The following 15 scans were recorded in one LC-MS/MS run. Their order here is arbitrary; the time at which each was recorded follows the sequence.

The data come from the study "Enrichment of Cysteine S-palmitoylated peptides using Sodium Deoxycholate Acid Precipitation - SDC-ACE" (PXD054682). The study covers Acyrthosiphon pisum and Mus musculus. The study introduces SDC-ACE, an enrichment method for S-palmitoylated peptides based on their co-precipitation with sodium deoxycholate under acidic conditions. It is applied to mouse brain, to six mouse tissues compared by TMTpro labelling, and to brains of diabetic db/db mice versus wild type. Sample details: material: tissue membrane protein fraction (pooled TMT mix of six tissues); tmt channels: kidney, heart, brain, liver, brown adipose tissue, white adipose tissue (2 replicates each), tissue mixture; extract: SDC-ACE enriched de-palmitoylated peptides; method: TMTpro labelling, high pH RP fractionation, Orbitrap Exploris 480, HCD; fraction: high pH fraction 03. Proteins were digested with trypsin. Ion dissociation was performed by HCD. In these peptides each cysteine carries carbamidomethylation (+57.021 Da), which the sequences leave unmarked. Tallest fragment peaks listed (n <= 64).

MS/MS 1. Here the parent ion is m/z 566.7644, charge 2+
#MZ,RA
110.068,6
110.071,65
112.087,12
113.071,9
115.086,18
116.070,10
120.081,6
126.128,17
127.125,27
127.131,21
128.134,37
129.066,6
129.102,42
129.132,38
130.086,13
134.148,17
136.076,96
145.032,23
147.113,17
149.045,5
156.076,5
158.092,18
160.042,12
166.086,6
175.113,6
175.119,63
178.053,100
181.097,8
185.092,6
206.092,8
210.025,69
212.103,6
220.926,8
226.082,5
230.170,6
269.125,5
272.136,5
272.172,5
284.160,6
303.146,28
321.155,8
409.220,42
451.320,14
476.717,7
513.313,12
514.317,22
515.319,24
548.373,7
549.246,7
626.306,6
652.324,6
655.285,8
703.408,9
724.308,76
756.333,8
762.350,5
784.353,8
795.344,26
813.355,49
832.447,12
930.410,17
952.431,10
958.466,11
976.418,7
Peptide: YRGTMDAYR
How sure: 99%
Labelled peaks:
ion	m/z
R-17 immonium	112.087
Y immonium	136.076
y1-17	158.092
y1	175.119
b2-17	303.146
y2-17	321.155
y3	409.220
y8-17^2	476.717
y5	655.285
b6	724.308
y6	756.333
b7	795.344
y7	813.355
y8-17	952.431
Eluted at 28.4 min

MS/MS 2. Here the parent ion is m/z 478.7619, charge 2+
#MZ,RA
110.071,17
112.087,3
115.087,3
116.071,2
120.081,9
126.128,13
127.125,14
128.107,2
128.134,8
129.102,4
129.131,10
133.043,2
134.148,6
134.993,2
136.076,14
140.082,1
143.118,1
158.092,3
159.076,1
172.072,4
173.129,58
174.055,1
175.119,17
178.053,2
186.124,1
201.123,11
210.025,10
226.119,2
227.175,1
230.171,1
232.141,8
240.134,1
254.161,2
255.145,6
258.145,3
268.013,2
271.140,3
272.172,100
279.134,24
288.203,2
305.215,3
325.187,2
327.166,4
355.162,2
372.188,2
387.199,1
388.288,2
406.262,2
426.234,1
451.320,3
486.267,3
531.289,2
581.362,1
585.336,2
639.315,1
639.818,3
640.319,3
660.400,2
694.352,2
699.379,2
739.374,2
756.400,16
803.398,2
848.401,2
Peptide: SLGNVVDPR
How sure: 99%
Labelled peaks:
ion	m/z
R-17 immonium	112.087
y1-17	158.092
internal GN	172.072
a2	173.129
y1	175.119
b2	201.123
b3-18	240.134
y2-18	254.161
y2-17	255.145
b3	258.145
internal GNV	271.140
y2	272.172
b4-17	355.162
b4	372.188
y3	387.199
y4	486.267
y5	585.336
y6	699.379
y7-17	739.374
y7	756.400
Eluted at 42.5 min

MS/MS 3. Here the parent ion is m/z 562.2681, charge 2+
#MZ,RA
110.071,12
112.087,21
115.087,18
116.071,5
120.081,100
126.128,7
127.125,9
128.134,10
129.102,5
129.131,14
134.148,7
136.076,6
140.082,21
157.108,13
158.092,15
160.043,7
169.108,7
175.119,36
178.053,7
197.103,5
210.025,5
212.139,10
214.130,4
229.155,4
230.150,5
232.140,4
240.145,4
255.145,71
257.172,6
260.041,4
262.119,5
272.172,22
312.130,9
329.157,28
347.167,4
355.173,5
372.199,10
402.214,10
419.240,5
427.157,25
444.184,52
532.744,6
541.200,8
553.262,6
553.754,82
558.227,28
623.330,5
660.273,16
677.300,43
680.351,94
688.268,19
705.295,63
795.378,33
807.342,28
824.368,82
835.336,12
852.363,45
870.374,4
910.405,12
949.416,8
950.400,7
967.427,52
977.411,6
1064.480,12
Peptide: RGDDGGFFPR
How sure: 99%
Labelled peaks:
ion	m/z
R-17 immonium	112.087
F immonium	120.081
y1-18	157.108
y1-17	158.092
y1	175.119
b2-17	197.103
b2	214.130
y2-17	255.145
internal GGF	262.119
y2	272.172
b3-17	312.130
b3	329.157
y3-17	402.214
y3	419.240
b4-17	427.157
b4	444.184
b6-17	541.200
precursor-18^2	553.262
precursor-17^2	553.754
b6	558.227
y5	623.330
a7	677.300
y6	680.351
b7-17	688.268
b7	705.295
y7	795.378
a8	824.368
b8-17	835.336
b8	852.363
y8	910.405
b9	949.416
y9-17	950.400
y9	967.427
Eluted at 44.7 min

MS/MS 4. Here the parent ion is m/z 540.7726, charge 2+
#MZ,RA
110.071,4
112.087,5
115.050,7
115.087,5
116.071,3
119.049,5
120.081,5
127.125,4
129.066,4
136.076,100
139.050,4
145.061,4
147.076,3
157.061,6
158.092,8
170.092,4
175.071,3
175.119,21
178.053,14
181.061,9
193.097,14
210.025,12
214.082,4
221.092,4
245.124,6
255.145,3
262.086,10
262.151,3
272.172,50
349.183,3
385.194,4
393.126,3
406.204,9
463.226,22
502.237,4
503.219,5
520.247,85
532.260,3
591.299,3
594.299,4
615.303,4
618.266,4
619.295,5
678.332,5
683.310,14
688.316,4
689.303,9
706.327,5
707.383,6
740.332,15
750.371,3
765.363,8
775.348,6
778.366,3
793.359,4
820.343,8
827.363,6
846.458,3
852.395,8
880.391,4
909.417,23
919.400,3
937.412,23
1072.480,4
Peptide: GCRLQYQR
How sure: 98%
Labelled peaks:
ion	m/z
R-17 immonium	112.087
Y immonium	136.076
y1-17	158.092
y1	175.119
precursor-17^2	532.260
y4	594.299
b5	615.303
y5	707.383
a6	750.371
b6	778.366
y6-17	846.458
Probably mixed in: NM[Oxidation]MAACDPR, 2+, precursor 541.22. Ions: b2 262.086, y2 272.172, b3 393.126, y5 618.266, y6 689.303, y7 820.343
Eluted at 24.3 min

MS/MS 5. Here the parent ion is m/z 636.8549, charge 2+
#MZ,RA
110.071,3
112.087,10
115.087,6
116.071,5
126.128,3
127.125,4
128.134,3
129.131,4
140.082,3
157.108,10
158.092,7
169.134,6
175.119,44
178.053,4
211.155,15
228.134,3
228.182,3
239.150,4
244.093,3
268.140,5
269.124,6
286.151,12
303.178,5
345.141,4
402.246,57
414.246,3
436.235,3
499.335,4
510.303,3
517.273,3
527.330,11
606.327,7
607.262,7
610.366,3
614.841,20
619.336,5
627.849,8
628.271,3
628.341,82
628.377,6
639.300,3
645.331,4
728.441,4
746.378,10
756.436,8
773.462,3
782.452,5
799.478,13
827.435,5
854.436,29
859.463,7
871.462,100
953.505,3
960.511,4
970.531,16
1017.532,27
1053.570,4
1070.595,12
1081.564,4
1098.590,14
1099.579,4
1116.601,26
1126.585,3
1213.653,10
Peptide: RVGTLTQDVQR
How sure: 99%
Labelled peaks:
ion	m/z
R-17 immonium	112.087
y1-18	157.108
y1-17	158.092
y1	175.119
internal VQ	228.134
a2	228.182
b2-17	239.150
internal QD	244.093
y2-17	286.151
y2	303.178
internal TQD	345.141
y3	402.246
b4	414.246
b8^2	436.235
a5	499.335
b5-17	510.303
y4	517.273
b5	527.330
b6-18	610.366
precursor-18^2	627.849
precursor-17^2	628.341
b6	628.377
y5	645.331
a7	728.441
y6	746.378
b7	756.436
b8-17	854.436
y7	859.463
b8	871.462
b9-17	953.505
y8	960.511
b9	970.531
y9	1017.532
a10	1070.595
b10-17	1081.564
b10	1098.590
y10-17	1099.579
y10	1116.601
Eluted at 31.6 min

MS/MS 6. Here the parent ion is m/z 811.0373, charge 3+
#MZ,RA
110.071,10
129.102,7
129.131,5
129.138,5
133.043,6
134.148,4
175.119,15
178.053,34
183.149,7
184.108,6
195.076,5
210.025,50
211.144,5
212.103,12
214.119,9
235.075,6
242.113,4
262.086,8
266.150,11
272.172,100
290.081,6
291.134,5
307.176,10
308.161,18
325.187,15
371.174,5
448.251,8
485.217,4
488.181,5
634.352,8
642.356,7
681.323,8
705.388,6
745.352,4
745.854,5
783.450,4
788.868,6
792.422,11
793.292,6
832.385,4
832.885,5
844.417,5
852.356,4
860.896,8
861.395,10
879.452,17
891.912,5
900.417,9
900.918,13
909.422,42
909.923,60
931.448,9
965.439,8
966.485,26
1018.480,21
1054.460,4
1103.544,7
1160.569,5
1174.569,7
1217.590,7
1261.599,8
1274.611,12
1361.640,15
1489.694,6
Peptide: NPLCEPGSSGASGGGHSSSASVSSVR
How sure: 99%
Labelled peaks:
ion	m/z
H immonium	110.071
C(cam) immonium	133.043
y1	175.119
internal PL-28	183.149
a2	184.108
b2-17	195.076
internal PL	211.144
b2	212.103
internal PGS	242.113
internal CE-28	262.086
internal CE	290.081
b3-18	307.176
b3-17	308.161
b3	325.187
internal PLC	371.174
y4	448.251
b4	485.217
y6	634.352
y15^2	681.323
y7	705.388
y17^2	745.352
y17^2 isotope	745.854
y18^2	788.868
y8	792.422
y19^2	832.385
y19^2 isotope	832.885
y20^2	860.896
y20^2 isotope	861.395
y9	879.452
y21-18^2	900.417
y21-18^2 isotope	900.918
y21^2	909.422
y21^2 isotope	909.923
y22-17^2	965.439
y10	966.485
y11	1103.544
y12	1160.569
y13	1217.590
y14	1274.611
y15	1361.640
y17	1489.694
Eluted at 38.2 min

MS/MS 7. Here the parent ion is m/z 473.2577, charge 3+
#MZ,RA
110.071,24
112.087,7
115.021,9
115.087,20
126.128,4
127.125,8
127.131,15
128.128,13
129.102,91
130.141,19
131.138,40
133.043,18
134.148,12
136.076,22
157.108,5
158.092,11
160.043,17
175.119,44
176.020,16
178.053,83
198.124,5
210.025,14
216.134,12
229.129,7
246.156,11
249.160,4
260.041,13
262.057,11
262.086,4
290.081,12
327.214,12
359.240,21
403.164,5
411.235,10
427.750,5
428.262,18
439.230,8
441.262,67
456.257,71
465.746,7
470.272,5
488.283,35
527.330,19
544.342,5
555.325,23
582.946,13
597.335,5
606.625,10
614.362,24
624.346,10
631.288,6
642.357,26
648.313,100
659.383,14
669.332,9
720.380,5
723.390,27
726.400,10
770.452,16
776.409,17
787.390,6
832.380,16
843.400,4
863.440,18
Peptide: RGLEVSKCEIAR
How sure: 99%
Labelled peaks:
ion	m/z
R-17 immonium	112.087
C(cam) immonium	133.043
y1-18	157.108
y1-17	158.092
y1	175.119
y2-17	229.129
y2	246.156
b3	327.214
y3	359.240
internal CEI	403.164
a4	428.262
b4-17	439.230
b4	456.257
b8^2	465.746
y4-18	470.272
y4	488.283
a5	527.330
b5	555.325
a6	614.362
b6-18	624.346
y5-17	631.288
b6	642.357
y5	648.313
b7	770.452
y6	776.409
y7	863.440
Eluted at 34.5 min

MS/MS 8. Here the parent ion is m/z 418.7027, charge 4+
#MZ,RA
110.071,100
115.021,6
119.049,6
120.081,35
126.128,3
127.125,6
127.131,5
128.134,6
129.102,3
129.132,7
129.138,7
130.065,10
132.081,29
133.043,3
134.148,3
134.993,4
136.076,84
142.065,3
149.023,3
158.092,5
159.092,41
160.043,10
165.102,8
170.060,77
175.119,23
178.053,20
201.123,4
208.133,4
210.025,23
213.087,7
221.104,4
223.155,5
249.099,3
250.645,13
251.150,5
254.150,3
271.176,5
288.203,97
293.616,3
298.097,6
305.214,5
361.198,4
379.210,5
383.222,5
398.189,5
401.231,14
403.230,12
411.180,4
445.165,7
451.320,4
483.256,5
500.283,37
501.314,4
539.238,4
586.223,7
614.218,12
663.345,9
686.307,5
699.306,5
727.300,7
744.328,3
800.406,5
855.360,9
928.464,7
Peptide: WFCHIQHYPDIR
How sure: 99%
Labelled peaks:
ion	m/z
H immonium	110.071
F immonium	120.081
C(cam) immonium	133.043
Y immonium	136.076
y1-17	158.092
W immonium	159.092
y1	175.119
internal PD	213.087
internal HI-28	223.155
y4^2	250.645
internal HI	251.150
y2-17	271.176
y2	288.203
internal CH	298.097
internal HIQ	379.210
y3	403.230
internal CHI	411.180
internal FCH	445.165
y4-17	483.256
y4	500.283
internal CHIQ	539.238
y5	663.345
b5	744.328
y6	800.406
b6-17	855.360
y7	928.464
Eluted at 54.9 min

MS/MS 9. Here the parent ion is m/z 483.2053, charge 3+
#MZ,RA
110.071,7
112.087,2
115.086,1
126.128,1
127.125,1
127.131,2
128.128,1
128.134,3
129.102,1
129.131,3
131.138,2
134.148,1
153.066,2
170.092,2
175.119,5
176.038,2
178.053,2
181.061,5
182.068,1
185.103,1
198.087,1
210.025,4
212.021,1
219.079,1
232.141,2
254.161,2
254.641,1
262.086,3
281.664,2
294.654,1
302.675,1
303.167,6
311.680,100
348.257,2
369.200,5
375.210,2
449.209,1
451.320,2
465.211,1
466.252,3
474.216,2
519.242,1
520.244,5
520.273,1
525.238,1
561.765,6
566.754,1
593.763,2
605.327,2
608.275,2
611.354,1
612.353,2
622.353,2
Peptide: NM[Oxidation]M[Oxidation]AACDPRHGR
How sure: 99%
Labelled peaks:
ion	m/z
H immonium	110.071
R-17 immonium	112.087
y1	175.119
y3^2	185.103
b2-64	198.087
internal M[Oxidation]A	219.079
y2	232.141
internal PR	254.161
y4-17^2	254.641
b2	262.086
y5-17^2	303.167
y5^2	311.680
y3	369.200
y7^2	449.209
y9^2	520.244
y10-64^2	561.765
y10^2	593.763
y5-17	605.327
y5	622.353
Eluted at 14.6 min

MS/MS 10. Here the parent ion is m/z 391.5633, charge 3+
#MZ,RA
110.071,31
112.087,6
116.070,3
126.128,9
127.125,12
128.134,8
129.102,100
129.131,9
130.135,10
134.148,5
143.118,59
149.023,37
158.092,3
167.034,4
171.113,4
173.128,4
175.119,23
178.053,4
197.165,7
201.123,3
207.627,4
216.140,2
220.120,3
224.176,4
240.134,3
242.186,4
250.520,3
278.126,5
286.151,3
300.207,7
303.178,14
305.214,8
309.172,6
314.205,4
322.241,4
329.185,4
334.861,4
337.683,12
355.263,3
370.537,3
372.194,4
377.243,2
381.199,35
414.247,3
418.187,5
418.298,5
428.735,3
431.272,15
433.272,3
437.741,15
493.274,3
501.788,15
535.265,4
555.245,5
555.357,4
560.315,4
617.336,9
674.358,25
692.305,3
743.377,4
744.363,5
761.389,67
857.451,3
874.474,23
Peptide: GLKLSGGEKQR
How sure: 99%
Labelled peaks:
ion	m/z
R-17 immonium	112.087
a2	143.118
y1-17	158.092
b2	171.113
internal LS-28	173.128
y1	175.119
internal LS	201.123
y3-17^2	207.627
y3^2	216.140
internal LK	242.186
y2-17	286.151
y2	303.178
y5^2	309.172
y9^3	334.861
y6^2	337.683
y7-18^2	372.194
y7^2	381.199
y3-17	414.247
y8-18^2	428.735
y3	431.272
y8^2	437.741
y9-17^2	493.274
y9^2	501.788
y4	560.315
y5	617.336
y6	674.358
y7-18	743.377
y7-17	744.363
y7	761.389
y8-17	857.451
y8	874.474
Eluted at 19.9 min

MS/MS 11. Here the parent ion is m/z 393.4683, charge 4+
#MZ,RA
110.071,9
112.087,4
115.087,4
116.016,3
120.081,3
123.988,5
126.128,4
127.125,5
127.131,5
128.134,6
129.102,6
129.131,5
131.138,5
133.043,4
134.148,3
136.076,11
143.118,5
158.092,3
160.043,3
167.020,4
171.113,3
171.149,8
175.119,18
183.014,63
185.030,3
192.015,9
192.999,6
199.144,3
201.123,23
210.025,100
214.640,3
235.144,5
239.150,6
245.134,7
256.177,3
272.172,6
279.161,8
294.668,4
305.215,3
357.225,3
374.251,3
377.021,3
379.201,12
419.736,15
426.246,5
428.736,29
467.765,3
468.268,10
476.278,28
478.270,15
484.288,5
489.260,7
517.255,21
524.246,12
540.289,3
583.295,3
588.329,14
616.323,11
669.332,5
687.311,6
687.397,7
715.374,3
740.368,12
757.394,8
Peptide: VRTCVVVAEERPR
How sure: 99%
Labelled peaks:
ion	m/z
R-17 immonium	112.087
b2-17^2	120.081
C(cam) immonium	133.043
y1-17	158.092
y1	175.119
y3^2	214.640
b2-17	239.150
b2	256.177
y2	272.172
y4^2	279.161
b3	357.225
y6^2	379.201
y7^2	428.736
y8^2	478.270
a4	489.260
b4	517.255
y4-17	540.289
a5	588.329
b5	616.323
y5-17	669.332
y6-17	740.368
y6	757.394
Eluted at 34.4 min

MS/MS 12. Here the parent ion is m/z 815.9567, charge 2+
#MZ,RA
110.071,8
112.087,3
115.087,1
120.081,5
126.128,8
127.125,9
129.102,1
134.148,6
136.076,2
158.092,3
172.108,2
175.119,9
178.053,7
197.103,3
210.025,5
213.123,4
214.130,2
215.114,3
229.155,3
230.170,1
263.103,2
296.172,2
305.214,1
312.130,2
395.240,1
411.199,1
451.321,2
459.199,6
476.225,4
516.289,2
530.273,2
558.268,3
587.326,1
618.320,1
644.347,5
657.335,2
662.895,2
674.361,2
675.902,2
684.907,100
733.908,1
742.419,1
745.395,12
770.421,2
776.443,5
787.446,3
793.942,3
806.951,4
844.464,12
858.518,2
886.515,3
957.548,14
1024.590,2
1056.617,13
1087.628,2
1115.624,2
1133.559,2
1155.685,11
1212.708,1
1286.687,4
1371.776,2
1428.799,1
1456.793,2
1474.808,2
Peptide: FDGRVVLVTGAGGGLGR
How sure: 99%
Labelled peaks:
ion	m/z
R-17 immonium	112.087
F immonium	120.081
y1-17	158.092
y1	175.119
y2-18	214.130
y2-17	215.114
b2	263.103
b4-17	459.199
b4	476.225
y6	516.289
b5-17	558.268
y7	587.326
y8	644.347
b6-17	657.335
b6	674.361
y15-18^2	675.902
y15^2	684.907
y16-17^2	733.908
y16^2	742.419
y9	745.395
b7-17	770.421
b7	787.446
precursor-18^2	806.951
y10	844.464
a8	858.518
b8	886.515
y11	957.548
y12	1056.617
a11	1087.628
b11	1115.624
y13	1155.685
b14	1286.687
a16	1428.799
b16	1456.793
Eluted at 64.2 min

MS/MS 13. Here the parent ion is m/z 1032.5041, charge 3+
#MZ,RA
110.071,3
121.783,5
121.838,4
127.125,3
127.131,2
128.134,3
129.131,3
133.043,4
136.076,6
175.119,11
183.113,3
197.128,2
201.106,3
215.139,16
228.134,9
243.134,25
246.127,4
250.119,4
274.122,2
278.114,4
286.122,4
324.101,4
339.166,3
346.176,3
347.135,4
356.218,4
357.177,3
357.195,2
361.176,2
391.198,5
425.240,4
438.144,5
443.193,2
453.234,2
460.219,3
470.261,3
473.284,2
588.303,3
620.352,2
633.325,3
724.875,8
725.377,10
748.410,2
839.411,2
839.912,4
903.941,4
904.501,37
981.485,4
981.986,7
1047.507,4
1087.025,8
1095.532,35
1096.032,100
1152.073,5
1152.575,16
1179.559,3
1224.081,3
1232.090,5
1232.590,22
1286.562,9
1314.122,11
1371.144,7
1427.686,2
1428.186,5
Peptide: LELNYCIPMGVQGGDRICDGVQFGAGIR
How sure: 99%
Labelled peaks:
ion	m/z
C(cam) immonium	133.043
Y immonium	136.076
y1	175.119
a2	215.139
b2	243.134
internal PMG	286.122
internal ELN-18	339.166
b3	356.218
internal ELN	357.177
internal LNY	391.198
internal NYC	438.144
b4-17	453.234
b4	470.261
y5	473.284
y6	620.352
b5	633.325
y13^2	724.875
y13^2 isotope	725.377
y7	748.410
y16^2	839.411
y16^2 isotope	839.912
y9	904.501
y19^2	981.485
y19^2 isotope	981.986
y21-17^2	1087.025
y21^2	1095.532
y22^2	1152.073
y11	1179.559
y23^2	1232.090
Eluted at 84.2 min

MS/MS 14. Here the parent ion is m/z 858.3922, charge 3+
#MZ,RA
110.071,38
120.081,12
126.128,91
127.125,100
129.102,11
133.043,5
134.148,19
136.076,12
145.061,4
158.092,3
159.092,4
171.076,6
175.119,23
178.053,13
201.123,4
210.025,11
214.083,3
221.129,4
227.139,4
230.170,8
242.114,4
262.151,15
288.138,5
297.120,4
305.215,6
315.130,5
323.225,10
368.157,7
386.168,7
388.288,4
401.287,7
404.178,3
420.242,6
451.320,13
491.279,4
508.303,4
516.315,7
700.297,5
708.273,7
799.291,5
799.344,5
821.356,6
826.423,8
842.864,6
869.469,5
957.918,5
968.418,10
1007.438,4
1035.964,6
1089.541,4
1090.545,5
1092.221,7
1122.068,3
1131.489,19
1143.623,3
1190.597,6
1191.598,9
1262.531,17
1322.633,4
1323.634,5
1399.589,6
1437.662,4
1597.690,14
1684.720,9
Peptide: SGSTAVGVMVSPTHMYFINCGDSR
How sure: 99%
Labelled peaks:
ion	m/z
H immonium	110.071
F immonium	120.081
C(cam) immonium	133.043
Y immonium	136.076
b2	145.061
y1-17	158.092
y1	175.119
b3-18	214.083
y2	262.151
internal GVM	288.138
b4-18	315.130
b5-18	386.168
b5	404.178
y11^2	700.297
y6	708.273
y13^2	799.344
y7	821.356
y14^2	842.864
y16^2	957.918
y8	968.418
y18^2	1035.964
y9	1131.489
y10	1262.531
y11	1399.589
y13	1597.690
y14	1684.720
Eluted at 74.8 min

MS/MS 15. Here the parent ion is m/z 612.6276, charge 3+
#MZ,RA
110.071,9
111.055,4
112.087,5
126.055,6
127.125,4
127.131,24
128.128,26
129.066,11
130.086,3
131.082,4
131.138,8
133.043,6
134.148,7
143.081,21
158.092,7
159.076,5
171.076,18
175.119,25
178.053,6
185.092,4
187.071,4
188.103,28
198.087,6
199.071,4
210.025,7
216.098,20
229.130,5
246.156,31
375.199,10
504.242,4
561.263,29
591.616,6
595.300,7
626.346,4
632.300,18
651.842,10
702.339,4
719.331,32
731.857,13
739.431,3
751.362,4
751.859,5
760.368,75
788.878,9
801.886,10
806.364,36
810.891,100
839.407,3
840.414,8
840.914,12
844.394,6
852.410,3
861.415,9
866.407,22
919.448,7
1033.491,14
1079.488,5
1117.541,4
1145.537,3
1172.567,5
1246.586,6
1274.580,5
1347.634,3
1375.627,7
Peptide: NTTGCLRNLSSAGEEAR
How sure: 99%
Labelled peaks:
ion	m/z
R-17 immonium	112.087
internal AG	129.066
internal TG-28	131.082
C(cam) immonium	133.043
y1-17	158.092
internal TG	159.076
y1	175.119
internal GE	187.071
y3^2	188.103
b2-18	198.087
b2-17	199.071
b2	216.098
y2-17	229.130
y2	246.156
y3	375.199
y4	504.242
y5	561.263
y11^2	595.300
y6	632.300
y12^2	651.842
y7	719.331
y13^2	731.857
y14-18^2	751.362
y14-17^2	751.859
y14^2	760.368
y15-18^2	801.886
y8	806.364
y15^2	810.891
y16-18^2	852.410
y16^2	861.415
y9	919.448
y10	1033.491
b10	1117.541
y11-17	1172.567
Eluted at 40.9 min